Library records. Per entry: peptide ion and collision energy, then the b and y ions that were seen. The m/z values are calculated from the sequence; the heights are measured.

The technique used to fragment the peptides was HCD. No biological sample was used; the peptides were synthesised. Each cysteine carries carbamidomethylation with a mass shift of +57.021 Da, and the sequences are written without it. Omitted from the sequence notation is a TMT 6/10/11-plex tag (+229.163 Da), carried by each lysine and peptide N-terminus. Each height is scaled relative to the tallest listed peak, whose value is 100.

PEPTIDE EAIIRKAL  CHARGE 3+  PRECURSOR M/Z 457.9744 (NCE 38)
132.10, 9.5 (y1) | 203.14, 4.8 (y2) | 359.21, 28.6 (b1) | 406.76, 19.0 (b5^2) | 415.29, 4.8 (y5^2) | 430.25, 85.7 (b2) | 507.36, 42.8 (y7^2) | 543.33, 100.0 (b3) | 560.40, 38.1 (y3) | 656.42, 19.0 (b4)

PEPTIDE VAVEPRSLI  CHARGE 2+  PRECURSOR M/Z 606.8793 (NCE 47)
132.10, 6.0 (y1) | 245.19, 4.0 (y2) | 329.24, 60.0 (b1) | 400.28, 100.0 (b2) | 441.27, 11.0 (b6^2) | 484.79, 2.0 (b7^2) | 488.32, 3.0 (y4) | 499.34, 70.0 (b3) | 585.37, 82.0 (y5) | 628.39, 64.0 (b4) |
714.41, 2.0 (y6) | 725.44, 4.0 (b5) | 813.48, 3.0 (y7) | 884.52, 8.0 (y8)

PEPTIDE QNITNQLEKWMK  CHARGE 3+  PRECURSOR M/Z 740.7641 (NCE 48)
358.23, 80.0 (b1) | 376.28, 67.0 (y1) | 472.27, 100.0 (b2) | 507.32, 33.0 (y2) | 525.83, 3.0 (y4^2) | 585.36, 30.0 (b3) | 686.40, 17.0 (b4) | 693.40, 20.0 (y3) | 800.45, 18.0 (b5) | 818.47, 4.0 (y9^2) |
928.50, 12.0 (b6) | 1041.59, 3.0 (b7) | 1050.65, 3.0 (y4) | 1170.63, 3.0 (b8)

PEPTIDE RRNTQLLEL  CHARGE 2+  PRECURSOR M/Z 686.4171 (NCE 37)
132.10, 6.0 (y1) | 261.14, 9.0 (y2) | 374.23, 4.0 (y3) | 379.24, 9.0 (b4^2) | 386.27, 11.0 (b1) | 443.26, 34.0 (b5^2) | 499.81, 45.0 (b6^2) | 556.35, 45.0 (b7^2) | 615.37, 2.0 (y5) | 620.87, 100.0 (b8^2) |
885.52, 2.0 (b5) | 986.56, 7.0 (y8) | 998.61, 3.0 (b6)

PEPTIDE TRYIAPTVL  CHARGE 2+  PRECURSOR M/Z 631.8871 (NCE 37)
132.10, 10.0 (y1) | 231.17, 21.0 (y2) | 331.22, 2.0 (b1) | 332.22, 1.0 (y3) | 382.24, 11.0 (b4^2) | 417.76, 32.0 (b5^2) | 429.27, 12.0 (y4) | 466.28, 42.0 (b6^2) | 466.78, 17.0 (y8^2) | 487.32, 6.0 (b2) |
500.31, 4.0 (y5) | 516.81, 100.0 (b7^2) | 566.34, 32.0 (b8^2) | 650.38, 4.0 (b3) | 763.47, 10.0 (b4) | 834.50, 28.0 (b5) | 932.56, 2.0 (y8) | 1032.60, 27.0 (b7) | 1131.67, 3.0 (b8)

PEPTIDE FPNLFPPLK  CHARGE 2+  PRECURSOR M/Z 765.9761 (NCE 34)
342.24, 4.0 (y4^2) | 376.28, 12.0 (y1) | 377.24, 61.0 (b1) | 474.29, 1.0 (b2) | 489.36, 2.0 (y2) | 577.86, 2.0 (y8^2) | 586.41, 11.0 (y3) | 588.33, 6.0 (b3) | 683.47, 100.0 (y4) | 701.42, 18.0 (b4) |
830.53, 13.0 (y5) | 848.49, 30.0 (b5) | 943.62, 2.0 (y6) | 945.54, 1.0 (b6) | 1154.71, 19.0 (y8)

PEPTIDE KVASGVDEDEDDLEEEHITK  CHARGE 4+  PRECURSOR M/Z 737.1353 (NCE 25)
364.24, 38.2 (y4^2) | 376.28, 14.6 (y1) | 379.27, 6.7 (b3^2) | 422.79, 4.5 (b4^2) | 428.76, 14.6 (y5^2) | 451.30, 4.5 (b5^2) | 477.32, 94.4 (y2) | 493.28, 13.5 (y6^2) | 500.83, 16.9 (b6^2) | 558.34, 28.1 (b7^2) |
587.43, 27.0 (b1) | 590.41, 46.1 (y3) | 614.34, 33.7 (y8^2) | 622.87, 11.2 (b8^2) | 671.86, 12.4 (y9^2) | 680.38, 23.6 (b9^2) | 727.47, 20.2 (y4) | 729.37, 7.9 (y10^2) | 744.90, 6.7 (b10^2) | 786.04, 89.9 (b17^3) |
787.04, 15.7 (y19^3) | 793.89, 18.0 (y11^2) | 802.41, 20.2 (b11^2) | 823.74, 100.0 (b18^3) | 851.40, 6.7 (y12^2) | 856.51, 5.6 (y5) | 857.42, 19.1 (b19^3) | 859.93, 64.1 (b12^2) | 915.93, 13.5 (y13^2) | 973.44, 7.9 (y14^2) |
980.99, 31.5 (b14^2) | 985.55, 4.5 (y6) | 1045.51, 23.6 (b15^2) | 1051.48, 4.5 (y16^2) | 1095.00, 7.9 (y17^2) | 1110.03, 44.9 (b16^2)

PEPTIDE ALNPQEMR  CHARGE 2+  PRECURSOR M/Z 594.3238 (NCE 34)
175.12, 67.0 (y1) | 301.21, 42.0 (b1) | 306.16, 95.0 (y2) | 414.29, 31.0 (b2) | 528.33, 100.0 (b3) | 660.31, 23.0 (y5) | 753.45, 20.0 (b5) | 774.36, 10.0 (y6) | 882.49, 51.0 (b6) | 887.44, 25.0 (y7) |
1013.53, 22.0 (b7)

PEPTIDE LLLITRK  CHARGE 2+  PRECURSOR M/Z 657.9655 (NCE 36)
343.25, 100.0 (b1) | 376.28, 91.0 (y1) | 430.30, 4.0 (y5^2) | 456.34, 59.0 (b2) | 470.33, 7.0 (b6^2) | 486.84, 9.0 (y6^2) | 532.38, 9.0 (y2) | 569.42, 51.0 (b3) | 633.42, 19.0 (y3) | 682.51, 33.0 (b4) |
746.51, 30.0 (y4) | 783.55, 15.0 (b5) | 859.59, 49.0 (y5) | 939.66, 32.0 (b6) | 972.68, 87.0 (y6)

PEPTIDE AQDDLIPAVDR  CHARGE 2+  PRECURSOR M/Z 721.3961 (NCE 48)
175.12, 95.0 (y1) | 290.15, 8.0 (y2) | 301.21, 26.0 (b1) | 389.21, 3.0 (y3) | 429.27, 11.0 (b2) | 460.25, 3.0 (y4) | 544.29, 20.0 (b3) | 557.30, 25.0 (y5) | 659.32, 100.0 (b4) | 670.39, 4.0 (y6) |
772.40, 24.0 (b5) | 783.47, 15.0 (y7) | 885.49, 6.0 (b6) | 898.50, 7.0 (y8) | 1013.53, 1.0 (y9)

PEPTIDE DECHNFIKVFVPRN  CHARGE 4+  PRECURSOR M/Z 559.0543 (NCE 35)
133.06, 3.0 (y1) | 345.20, 22.0 (b1) | 386.17, 44.0 (b4^2) | 386.21, 9.0 (y3) | 443.19, 100.0 (b5^2) | 474.24, 35.0 (b2) | 485.28, 9.0 (y4) | 501.60, 15.0 (b8^3) | 516.72, 28.0 (b6^2) | 533.98, 5.0 (y11^3) |
534.62, 16.0 (b9^3) | 544.84, 69.0 (y7^2) | 573.27, 5.0 (b7^2) | 583.64, 5.0 (b10^3) | 587.33, 5.0 (y12^3) | 601.38, 51.0 (y8^2) | 616.67, 3.0 (b11^3) | 632.35, 17.0 (y5) | 634.27, 69.0 (b3) | 674.92, 81.0 (y9^2) |
731.42, 14.0 (y6) | 731.94, 59.0 (y10^2) | 771.33, 9.0 (b4) | 800.47, 3.0 (y11^2) | 885.37, 1.0 (b5) | 1088.68, 1.0 (y7)

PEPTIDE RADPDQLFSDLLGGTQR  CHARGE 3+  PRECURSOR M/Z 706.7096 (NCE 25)
175.12, 2.0 (y1) | 286.67, 100.0 (b3^2) | 392.71, 40.0 (b5^2) | 456.74, 6.0 (b6^2) | 461.25, 3.0 (y4) | 513.28, 14.0 (b7^2) | 518.27, 17.0 (y5) | 572.34, 6.0 (b3) | 586.82, 15.0 (b8^2) | 630.33, 5.0 (b9^2) |
631.35, 9.0 (y6) | 687.85, 20.0 (b10^2) | 773.90, 3.0 (y14^2) | 800.93, 13.0 (b12^2) | 829.44, 3.0 (b13^2) | 859.46, 4.0 (y8) | 946.50, 10.0 (y9) | 972.50, 2.0 (b16^2) | 1025.56, 2.0 (b7) | 1093.56, 7.0 (y10) |
1206.65, 2.0 (y11) | 1334.71, 9.0 (y12) | 1546.79, 17.0 (y14)

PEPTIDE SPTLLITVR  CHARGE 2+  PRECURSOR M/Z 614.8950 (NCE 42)
175.12, 100.0 (y1) | 274.19, 12.0 (y2) | 317.20, 69.0 (b1) | 375.24, 10.0 (y3) | 488.32, 9.0 (y4) | 515.30, 22.0 (b3) | 601.40, 10.0 (y5) | 628.39, 64.0 (b4) | 714.49, 7.0 (y6) | 741.47, 50.0 (b5) |
815.53, 5.0 (y7) | 854.55, 11.0 (b6) | 912.59, 36.0 (y8) | 955.60, 6.0 (b7)